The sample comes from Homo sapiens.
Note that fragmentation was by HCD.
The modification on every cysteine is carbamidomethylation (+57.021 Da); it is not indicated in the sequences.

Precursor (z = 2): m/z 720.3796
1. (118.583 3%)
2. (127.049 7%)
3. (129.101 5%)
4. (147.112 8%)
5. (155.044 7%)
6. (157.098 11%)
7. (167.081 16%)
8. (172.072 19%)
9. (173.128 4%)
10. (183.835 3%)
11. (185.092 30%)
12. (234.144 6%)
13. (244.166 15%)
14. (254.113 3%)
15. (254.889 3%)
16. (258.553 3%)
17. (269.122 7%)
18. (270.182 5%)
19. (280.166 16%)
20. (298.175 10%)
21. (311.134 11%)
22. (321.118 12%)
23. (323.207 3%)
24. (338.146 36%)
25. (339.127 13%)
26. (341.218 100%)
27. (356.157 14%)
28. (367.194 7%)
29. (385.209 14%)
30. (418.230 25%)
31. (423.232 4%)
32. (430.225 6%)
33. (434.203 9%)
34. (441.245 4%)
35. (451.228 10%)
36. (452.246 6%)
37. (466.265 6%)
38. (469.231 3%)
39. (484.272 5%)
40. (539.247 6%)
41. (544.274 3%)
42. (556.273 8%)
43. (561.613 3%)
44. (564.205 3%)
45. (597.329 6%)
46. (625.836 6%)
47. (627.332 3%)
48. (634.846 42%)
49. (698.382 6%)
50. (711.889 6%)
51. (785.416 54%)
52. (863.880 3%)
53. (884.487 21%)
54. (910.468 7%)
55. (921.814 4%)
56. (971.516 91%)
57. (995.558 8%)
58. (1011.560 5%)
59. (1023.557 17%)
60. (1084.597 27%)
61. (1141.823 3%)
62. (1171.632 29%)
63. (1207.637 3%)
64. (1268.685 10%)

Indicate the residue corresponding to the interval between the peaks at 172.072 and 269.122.
The separation is 97.050, consistent with proline (P) at residue mass 97.053.

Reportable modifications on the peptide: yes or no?
No.

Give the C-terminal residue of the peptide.
Lysine [K].

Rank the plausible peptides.
GNPSISVSTQQPPK
Estimated confidence: 99%

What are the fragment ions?
y1-H2O+: 129.10
y1+: 147.11
b2-NH3+: 155.04
int PS-CO: 157.10
int PS-H2O: 167.08
b2+: 172.07
int PS: 185.09
y2+: 244.17
b3+: 269.12
int PSI-H2O: 280.17
int PSI: 298.18
y3-H2O+: 323.21
b4-H2O+: 338.15
b4-NH3+: 339.13
y3+: 341.22
b4+: 356.16
int PSIS: 385.21
b5-H2O+: 451.23
y4-NH3+: 452.25
b6-NH3+: 539.25
b6+: 556.27
y5+: 597.33
y12-H2O++: 625.84
y12++: 634.85
y6+: 698.38
y7+: 785.42
y8+: 884.49
y9+: 971.52
y10+: 1084.60
y11+: 1171.63
y12+: 1268.69

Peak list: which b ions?
b2, b3, b4 and b6.

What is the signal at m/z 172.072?
The m/z 172.072 peak is b2+, meaning the first 2 residues (GN), charge 1+.